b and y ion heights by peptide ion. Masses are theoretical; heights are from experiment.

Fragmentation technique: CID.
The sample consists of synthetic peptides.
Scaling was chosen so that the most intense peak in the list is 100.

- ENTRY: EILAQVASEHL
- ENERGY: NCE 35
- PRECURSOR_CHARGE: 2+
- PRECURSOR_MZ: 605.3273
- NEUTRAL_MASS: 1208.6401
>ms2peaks
243.134,11 (b2)
269.161,9 (y2)
278.640,1 (y5++)
328.174,1 (y6++)
356.218,7 (b3)
392.203,3 (y7++)
398.203,8 (y3)
427.255,11 (b4)
427.722,11 (y8++)
484.264,22 (y9++)
485.235,100 (y4)
539.780,11 (b10++)
555.314,11 (b5)
556.273,88 (y5)
654.382,16 (b6)
655.341,67 (y6)
725.419,35 (b7)
783.400,49 (y7)
812.451,3 (b8)
854.437,38 (y8)
941.494,3 (b9)
967.521,36 (y9)
1078.553,1 (b10)
//

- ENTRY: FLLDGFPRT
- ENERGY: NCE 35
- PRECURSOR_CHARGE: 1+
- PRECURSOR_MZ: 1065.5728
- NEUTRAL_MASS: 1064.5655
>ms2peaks
373.219,3 (y3)
374.244,1 (b3)
489.271,1 (b4)
520.288,1 (y4)
546.292,1 (b5)
577.309,100 (y5)
692.336,2 (y6)
693.361,1 (b6)
790.413,1 (b7)
805.420,1 (y7)
918.504,5 (y8)
946.515,13 (b8)
//

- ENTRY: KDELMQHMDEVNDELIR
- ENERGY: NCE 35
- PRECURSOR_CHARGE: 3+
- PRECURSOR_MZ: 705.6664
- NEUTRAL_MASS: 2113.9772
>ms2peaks
201.147,1 (y3++)
244.129,5 (b2)
288.203,11 (y2)
309.152,1 (b5++)
323.182,2 (y5++)
373.172,3 (b3)
373.181,3 (b6++)
380.203,3 (y6++)
401.287,13 (y3)
441.711,15 (b7++)
486.256,6 (b4)
494.259,3 (y8++)
507.231,15 (b8++)
530.330,29 (y4)
564.744,37 (b9++)
617.293,17 (y10++)
617.296,17 (b5)
629.266,38 (b10++)
645.357,33 (y5)
678.800,64 (b11++)
685.822,59 (y11++)
735.821,21 (b12++)
745.355,25 (b6)
749.851,8 (y12++)
759.400,61 (y6)
793.335,29 (b13++)
815.372,28 (y13++)
858.468,33 (y7)
871.914,19 (y14++)
882.414,23 (b7)
914.398,19 (b15++)
936.435,40 (y15++)
970.940,20 (b16++)
987.511,25 (y8)
993.948,100 (y16++)
1013.454,4 (b8)
1102.537,39 (y9)
1128.481,2 (b9)
1233.578,15 (y10)
1257.524,2 (b10)
1356.592,1 (b11)
1370.637,3 (y11)
1498.695,1 (y12)
1585.662,1 (b13)
1629.736,1 (y13)
//

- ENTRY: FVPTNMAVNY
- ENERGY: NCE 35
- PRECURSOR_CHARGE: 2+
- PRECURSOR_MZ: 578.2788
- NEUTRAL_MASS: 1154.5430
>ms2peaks
182.081,23 (y1)
247.144,12 (b2)
296.124,43 (y2)
344.197,2 (b3)
395.193,13 (y3)
445.245,5 (b4)
466.230,87 (y4)
559.287,16 (b5)
597.270,27 (y5)
690.328,100 (b6)
711.313,7 (y6)
761.365,18 (b7)
812.361,3 (y7)
860.433,56 (b8)
909.413,26 (y8)
974.476,66 (b9)
1008.482,1 (y9)
//

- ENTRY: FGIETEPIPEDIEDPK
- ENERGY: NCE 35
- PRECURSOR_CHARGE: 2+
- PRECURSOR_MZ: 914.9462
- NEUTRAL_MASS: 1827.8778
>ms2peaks
318.181,1 (b3)
359.193,1 (y3)
447.224,5 (b4)
471.724,1 (y8++)
488.235,1 (y4)
528.266,2 (y9++)
548.271,3 (b5)
576.793,1 (y10++)
601.319,3 (y5)
641.314,4 (y11++)
677.314,22 (b6)
691.838,1 (y12++)
716.346,2 (y6)
756.359,3 (y13++)
774.367,1 (b7)
812.901,2 (y14++)
841.412,1 (y15++)
845.389,1 (y7)
887.451,29 (b8)
942.441,50 (y8)
984.504,1 (b9)
1055.526,2 (y9)
1113.546,2 (b10)
1152.578,100 (y10)
1228.573,2 (b11)
1281.621,8 (y11)
1341.657,2 (b12)
1382.669,11 (y12)
1470.700,2 (b13)
1511.711,3 (y13)
1585.727,20 (b14)
1682.780,1 (b15)
//

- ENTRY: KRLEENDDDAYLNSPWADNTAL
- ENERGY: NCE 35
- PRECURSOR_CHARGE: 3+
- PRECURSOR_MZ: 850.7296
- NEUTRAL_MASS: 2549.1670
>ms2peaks
285.203,1 (b2)
304.187,1 (y3)
328.690,2 (b5++)
385.711,2 (b6++)
398.287,1 (b3)
418.230,2 (y4)
443.225,5 (b7++)
500.738,7 (b8++)
527.330,4 (b4)
533.257,3 (y5)
558.252,15 (b9++)
593.770,30 (b10++)
604.294,7 (y6)
656.373,5 (b5)
675.302,94 (b11++)
731.844,100 (b12++)
770.416,12 (b6)
788.866,97 (b13++)
790.373,31 (y7)
832.382,96 (b14++)
880.908,3 (b15++)
885.442,6 (b7)
887.426,27 (y8)
974.458,50 (y9)
1000.469,9 (b8)
1009.466,33 (b17++)
1066.980,27 (b18++)
1088.501,27 (y10)
1115.496,4 (b9)
1124.001,19 (b19++)
1174.525,72 (b20++)
1186.533,1 (b10)
1201.585,51 (y11)
1210.043,76 (b21++)
1211.543,37 (y21++)
1349.597,1 (b11)
1364.648,9 (y12)
1435.685,2 (y13)
1462.681,2 (b12)
1550.712,1 (y14)
1576.724,1 (b13)
1665.739,1 (y15)
//

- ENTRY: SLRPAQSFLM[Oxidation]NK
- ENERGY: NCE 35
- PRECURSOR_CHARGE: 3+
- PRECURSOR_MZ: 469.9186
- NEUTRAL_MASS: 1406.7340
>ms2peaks
147.113,1 (y1)
179.116,1 (b3++)
201.123,13 (b2)
261.141,8 (y4++)
261.156,8 (y2)
263.161,4 (b5++)
327.190,100 (b6++)
334.675,26 (y5++)
357.224,12 (b3)
370.706,38 (b7++)
378.191,29 (y6++)
408.191,23 (y3)
444.240,63 (b8++)
454.277,4 (b4)
477.739,1 (y8++)
500.782,20 (b9++)
521.275,77 (y4)
525.314,12 (b5)
526.266,11 (y9++)
574.300,8 (b10++)
604.316,43 (y10++)
631.322,3 (b11++)
653.373,21 (b6)
660.858,2 (y11++)
668.344,39 (y5)
740.405,11 (b7)
755.376,52 (y6)
883.434,1 (y7)
887.473,2 (b8)
954.471,1 (y8)
1000.557,1 (b9)
//

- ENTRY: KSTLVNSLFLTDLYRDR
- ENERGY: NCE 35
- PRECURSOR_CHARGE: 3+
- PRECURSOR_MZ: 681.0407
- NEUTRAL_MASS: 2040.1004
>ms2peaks
216.134,1 (b2)
223.627,1 (y3++)
265.171,1 (b5++)
290.146,3 (y2)
305.159,2 (y4++)
317.182,1 (b3)
322.192,4 (b6++)
361.701,19 (y5++)
419.214,3 (y6++)
422.250,4 (b8++)
430.266,2 (b4)
446.247,3 (y3)
495.785,2 (b9++)
526.280,6 (y8++)
529.334,12 (b5)
552.327,6 (b10++)
599.814,12 (y9++)
609.310,11 (y4)
643.377,16 (b6)
656.356,16 (y10++)
660.364,32 (b12++)
699.872,51 (y11++)
722.394,14 (y5)
730.409,9 (b7)
756.894,57 (y12++)
798.438,10 (b14++)
806.428,54 (y13++)
837.421,5 (y6)
843.493,9 (b8)
862.970,50 (y14++)
876.488,12 (b15++)
913.494,97 (y15++)
934.002,17 (b16++)
938.469,7 (y7)
957.010,100 (y16++)
990.562,4 (b9)
1051.553,2 (y8)
1103.646,2 (b10)
1198.621,1 (y9)
1204.694,3 (b11)
1311.706,1 (y10)
1319.721,4 (b12)
//

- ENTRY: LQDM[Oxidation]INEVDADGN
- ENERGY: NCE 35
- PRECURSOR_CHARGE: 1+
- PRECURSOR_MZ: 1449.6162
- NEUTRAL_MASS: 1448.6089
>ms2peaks
491.173,3 (y5)
504.212,5 (b4)
590.242,2 (y6)
617.296,8 (b5)
719.284,3 (y7)
731.339,12 (b6)
833.327,21 (y8)
860.382,26 (b7)
946.411,9 (y9)
959.450,61 (b8)
1074.477,64 (b9)
1093.447,5 (y10)
1145.514,36 (b10)
1208.474,13 (y11)
1260.541,100 (b11)
1317.563,20 (b12)
1336.532,1 (y12)
//

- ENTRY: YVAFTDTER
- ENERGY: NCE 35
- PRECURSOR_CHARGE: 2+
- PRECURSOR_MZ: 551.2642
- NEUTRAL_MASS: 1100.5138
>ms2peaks
175.119,1 (y1)
263.139,34 (b2)
304.162,1 (y2)
311.146,1 (y5++)
334.176,12 (b3)
384.680,1 (y6++)
405.209,2 (y3)
420.198,1 (y7++)
469.733,1 (y8++)
481.245,6 (b4)
520.236,7 (y4)
582.292,2 (b5)
621.284,20 (y5)
697.319,1 (b6)
768.352,24 (y6)
798.367,1 (b7)
839.389,100 (y7)
927.409,1 (b8)
938.458,1 (y8)
//

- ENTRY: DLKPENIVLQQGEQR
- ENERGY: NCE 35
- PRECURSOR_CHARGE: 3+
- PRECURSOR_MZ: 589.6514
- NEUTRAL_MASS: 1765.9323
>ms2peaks
175.119,5 (y1)
229.118,4 (b2)
245.124,1 (y4++)
292.158,1 (b5++)
303.178,16 (y2)
309.154,10 (y5++)
349.179,2 (b6++)
357.213,14 (b3)
373.183,17 (y6++)
405.721,28 (b7++)
429.725,53 (y7++)
432.220,21 (y3)
454.266,8 (b4)
455.256,66 (b8++)
479.259,21 (y8++)
489.242,100 (y4)
511.798,74 (b9++)
535.801,3 (y9++)
575.827,30 (b10++)
583.309,11 (b5)
617.300,71 (y5)
639.856,40 (b11++)
657.344,1 (y11++)
668.367,26 (b12++)
697.352,23 (b6)
705.870,7 (y12++)
732.888,14 (b13++)
745.359,87 (y6)
769.918,13 (y13++)
796.918,27 (b14++)
810.436,69 (b7)
826.460,1 (y14++)
858.443,75 (y7)
909.504,71 (b8)
957.511,9 (y8)
1022.588,23 (b9)
1070.595,1 (y9)
1150.647,13 (b10)
1278.705,1 (b11)
1464.769,1 (b13)
//

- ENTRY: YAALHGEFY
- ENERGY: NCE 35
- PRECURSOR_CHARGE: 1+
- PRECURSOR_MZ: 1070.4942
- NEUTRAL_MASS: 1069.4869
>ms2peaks
306.145,3 (b3)
329.150,1 (y2)
419.229,2 (b4)
458.192,1 (y3)
515.214,1 (y4)
556.288,33 (b5)
613.309,14 (b6)
652.273,45 (y5)
742.352,57 (b7)
765.357,15 (y6)
836.394,17 (y7)
889.420,100 (b8)
907.431,5 (y8)
//

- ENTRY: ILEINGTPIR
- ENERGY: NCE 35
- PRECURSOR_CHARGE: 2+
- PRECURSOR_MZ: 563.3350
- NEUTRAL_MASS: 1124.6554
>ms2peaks
175.119,3 (y1)
227.175,31 (b2)
272.166,1 (y5++)
288.203,1 (y2)
329.188,1 (y6++)
356.218,37 (b3)
385.256,52 (y3)
450.251,12 (y8++)
469.302,20 (b4)
486.303,16 (y4)
506.793,10 (y9++)
543.325,42 (y5)
583.345,13 (b5)
640.366,7 (b6)
657.368,72 (y6)
741.414,14 (b7)
770.452,53 (y7)
838.467,1 (b8)
899.495,100 (y8)
951.551,4 (b9)
1012.579,5 (y9)
//

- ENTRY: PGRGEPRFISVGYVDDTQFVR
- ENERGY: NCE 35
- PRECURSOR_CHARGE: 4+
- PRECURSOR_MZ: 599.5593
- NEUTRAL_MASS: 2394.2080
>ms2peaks
175.119,4 (y1)
211.132,1 (y3++)
249.127,1 (b5++)
274.187,7 (y2)
275.161,2 (y4++)
297.653,1 (b6++)
299.828,1 (b8+++)
311.183,1 (b3)
325.685,3 (y5++)
368.204,1 (b4)
383.198,2 (y6++)
399.556,1 (b11+++)
418.563,3 (b12+++)
421.256,21 (y3)
440.712,9 (y7++)
449.238,1 (b8++)
472.918,19 (b13+++)
490.246,11 (y8++)
497.247,10 (b5)
505.780,2 (b9++)
544.283,25 (b15+++)
549.296,16 (b10++)
549.314,16 (y4)
571.777,33 (y9++)
582.625,10 (b16+++)
594.299,1 (b6)
601.313,1 (y15+++)
616.308,41 (b17+++)
627.341,23 (b12++)
650.362,11 (y5)
658.994,39 (b18+++)
676.678,1 (y17+++)
695.685,1 (y18+++)
708.017,23 (b19+++)
708.873,100 (b13++)
741.039,24 (b20+++)
749.880,1 (y13++)
750.401,1 (b7)
758.407,46 (b14++)
765.389,12 (y6)
766.726,5 (y20+++)
815.920,8 (b15++)
823.415,1 (y14++)
873.434,10 (b16++)
880.416,36 (y7)
897.469,1 (b8)
901.465,1 (y15++)
923.958,3 (b17++)
949.992,1 (y16++)
979.484,3 (y8)
987.987,5 (b18++)
1010.553,1 (b9)
1014.513,1 (y17++)
1061.521,5 (b19++)
1097.585,1 (b10)
1142.548,1 (y9)
1149.585,1 (y20++)
//